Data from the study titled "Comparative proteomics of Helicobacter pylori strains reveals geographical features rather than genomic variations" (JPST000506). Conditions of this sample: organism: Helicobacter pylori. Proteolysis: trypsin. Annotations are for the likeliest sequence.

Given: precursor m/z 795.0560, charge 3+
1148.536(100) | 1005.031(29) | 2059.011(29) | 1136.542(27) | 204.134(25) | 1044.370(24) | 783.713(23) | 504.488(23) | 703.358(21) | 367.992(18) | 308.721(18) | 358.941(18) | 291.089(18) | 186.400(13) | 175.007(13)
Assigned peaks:
204.134,y2 +GK
1148.536,y10
1136.542,b10
Peptide matches:
- LDSHVHANYVVPTHYDSMIGK 60%
Precursor neutral mass: 2382.146 Da